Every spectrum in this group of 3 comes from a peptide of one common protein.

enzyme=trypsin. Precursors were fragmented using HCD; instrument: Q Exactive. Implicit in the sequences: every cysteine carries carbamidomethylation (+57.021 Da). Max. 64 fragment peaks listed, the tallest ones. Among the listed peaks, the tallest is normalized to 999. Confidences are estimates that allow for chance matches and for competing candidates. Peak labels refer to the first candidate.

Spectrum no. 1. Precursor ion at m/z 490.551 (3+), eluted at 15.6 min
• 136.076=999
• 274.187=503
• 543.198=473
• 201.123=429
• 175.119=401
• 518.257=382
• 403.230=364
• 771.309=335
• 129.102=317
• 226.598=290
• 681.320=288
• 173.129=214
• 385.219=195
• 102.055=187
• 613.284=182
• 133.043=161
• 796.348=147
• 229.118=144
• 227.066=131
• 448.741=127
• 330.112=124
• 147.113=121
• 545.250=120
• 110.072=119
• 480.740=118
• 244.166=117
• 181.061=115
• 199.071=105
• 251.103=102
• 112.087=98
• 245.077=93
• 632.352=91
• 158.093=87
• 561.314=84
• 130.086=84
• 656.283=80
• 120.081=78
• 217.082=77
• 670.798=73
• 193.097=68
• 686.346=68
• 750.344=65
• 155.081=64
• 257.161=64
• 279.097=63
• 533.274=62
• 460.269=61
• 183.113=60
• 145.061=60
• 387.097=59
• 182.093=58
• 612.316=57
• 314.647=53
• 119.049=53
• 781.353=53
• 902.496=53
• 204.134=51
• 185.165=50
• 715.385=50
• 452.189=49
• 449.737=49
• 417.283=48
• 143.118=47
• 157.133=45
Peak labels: 175.119 -> y1 | 274.187 -> y2 | 403.230 -> y3 | 518.257 -> y4 | 681.320 -> y5 | 796.348 -> y6 | 533.274 -> y8²⁺ | 613.284 -> y9²⁺ | 670.798 -> y10²⁺ | 245.077 -> b2 | 158.093 -> y1-NH3 | 257.161 -> y2-NH3 | 385.219 -> y3-H2O | 227.066 -> b2-H2O | 387.097 -> b3-H2O | 543.198 -> b4-H2O | 656.283 -> b5-H2O | 771.309 -> b6-H2O | 102.055 -> a1 | 217.082 -> a2 | 201.123 -> int. ID-CO | 229.118 -> int. ID | 251.103 -> int. DY-CO | 279.097 -> int. DY | 545.250 -> int. DCRI | 112.087 -> immonium R-NH3 | 133.043 -> immonium C(cam) | 136.076 -> immonium Y
Interpretation: EDCRIDYDEVR
ID confidence: secure, 99%
Runners-up: none

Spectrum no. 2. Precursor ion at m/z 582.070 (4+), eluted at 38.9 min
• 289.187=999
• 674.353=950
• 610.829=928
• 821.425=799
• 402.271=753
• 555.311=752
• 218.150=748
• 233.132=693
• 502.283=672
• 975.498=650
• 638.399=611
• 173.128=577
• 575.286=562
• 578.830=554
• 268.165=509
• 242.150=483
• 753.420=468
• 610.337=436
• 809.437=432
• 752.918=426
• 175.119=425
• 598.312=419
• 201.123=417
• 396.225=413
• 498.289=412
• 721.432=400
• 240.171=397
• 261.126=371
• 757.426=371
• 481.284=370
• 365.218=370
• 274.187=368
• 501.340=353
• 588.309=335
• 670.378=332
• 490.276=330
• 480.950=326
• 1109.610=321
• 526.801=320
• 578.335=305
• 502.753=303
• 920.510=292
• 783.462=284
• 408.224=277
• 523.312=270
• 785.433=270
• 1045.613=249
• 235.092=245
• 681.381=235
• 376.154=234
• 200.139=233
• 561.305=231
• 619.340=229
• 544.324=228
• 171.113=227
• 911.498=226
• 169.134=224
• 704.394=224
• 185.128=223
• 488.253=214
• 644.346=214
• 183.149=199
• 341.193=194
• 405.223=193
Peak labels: 218.150 -> y2 | 289.187 -> y3 | 402.271 -> y4 | 501.340 -> y5 | 638.399 -> y6 | 785.433 -> y7 | 498.289 -> y9²⁺ | 526.801 -> y10²⁺ | 1109.610 -> y11 | 555.311 -> y11²⁺ | 619.340 -> y12²⁺ | 704.394 -> y14²⁺ | 752.918 -> y15²⁺ | 502.283 -> y15³⁺ | 911.498 -> y18²⁺ | 261.126 -> b2 | 376.154 -> b3 | 575.286 -> b5 | 674.353 -> b6 | 821.425 -> b7 | 975.498 -> b9 | 488.253 -> b9²⁺ | 200.139 -> y2-H2O | 201.123 -> y2-NH3 | 721.432 -> y7-CH4SO | 1045.613 -> y11-CH4SO | 523.312 -> y11-CH4SO²⁺ | 610.829 -> y12-NH3²⁺ | 757.426 -> b7-CH4SO | 233.132 -> a2 | 171.113 -> int. AV | 185.128 -> int. IA | 242.150 -> int. IQ | 268.165 -> int. PGI | 396.225 -> int. PGIQ | 753.420 -> y15²⁺+i
Interpretation: M(+15.99)IDKAVFPGIQGGPLM(+15.99)HVIAAK
ID confidence: secure, 99%
Runners-up: none

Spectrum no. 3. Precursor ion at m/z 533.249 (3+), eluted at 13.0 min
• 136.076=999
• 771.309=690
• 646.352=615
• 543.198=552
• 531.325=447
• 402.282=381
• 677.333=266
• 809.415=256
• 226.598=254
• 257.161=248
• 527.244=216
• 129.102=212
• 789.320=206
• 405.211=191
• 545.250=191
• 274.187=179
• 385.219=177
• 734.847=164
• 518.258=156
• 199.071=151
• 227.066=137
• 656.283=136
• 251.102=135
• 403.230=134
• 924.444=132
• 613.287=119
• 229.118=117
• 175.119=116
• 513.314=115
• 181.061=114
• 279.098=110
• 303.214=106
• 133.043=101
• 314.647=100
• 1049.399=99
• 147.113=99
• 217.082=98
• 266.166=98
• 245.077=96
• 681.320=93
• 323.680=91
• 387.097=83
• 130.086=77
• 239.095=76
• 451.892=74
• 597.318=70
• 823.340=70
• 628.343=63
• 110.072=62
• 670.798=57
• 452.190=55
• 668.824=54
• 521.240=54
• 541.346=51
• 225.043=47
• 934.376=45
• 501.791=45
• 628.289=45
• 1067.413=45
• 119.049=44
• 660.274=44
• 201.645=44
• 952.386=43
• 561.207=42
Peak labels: 147.113 -> y1 | 303.214 -> y2 | 402.282 -> y3 | 201.645 -> y3²⁺ | 531.325 -> y4 | 266.166 -> y4²⁺ | 646.352 -> y5 | 323.680 -> y5²⁺ | 809.415 -> y6 | 405.211 -> y6²⁺ | 924.444 -> y7 | 597.318 -> y9²⁺ | 677.333 -> y10²⁺ | 451.892 -> y10³⁺ | 734.847 -> y11²⁺ | 245.077 -> b2 | 561.207 -> b4 | 789.320 -> b6 | 952.386 -> b7 | 1067.413 -> b8 | 129.102 -> y1-H2O | 130.086 -> y1-NH3 | 513.314 -> y4-H2O | 257.161 -> y4-H2O²⁺ | 628.343 -> y5-H2O | 668.824 -> y10-NH3²⁺ | 227.066 -> b2-H2O | 387.097 -> b3-H2O | 543.198 -> b4-H2O | 656.283 -> b5-H2O | 771.309 -> b6-H2O | 934.376 -> b7-H2O | 1049.399 -> b8-H2O | 217.082 -> a2 | 527.244 -> precursor-H2O³⁺ | 229.118 -> int. ID | 251.102 -> int. DY-CO | 279.098 -> int. DY | 385.219 -> int. RID | 545.250 -> int. DCRI | 133.043 -> immonium C(cam) | 136.076 -> immonium Y
Interpretation: EDCRIDYDEVRK
ID confidence: secure, 99%
Runners-up: none

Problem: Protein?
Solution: Serine hydroxymethyltransferase (glyA, A3DEB1, Acetivibrio thermocellus).

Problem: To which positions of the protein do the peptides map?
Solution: EDCRIDYDEVR (149-159), EDCRIDYDEVRK (149-160), MIDKAVFPGIQGGPLMHVIAAK (248-269).

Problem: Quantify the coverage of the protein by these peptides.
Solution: Coverage by residue: 34 of 412 (8%).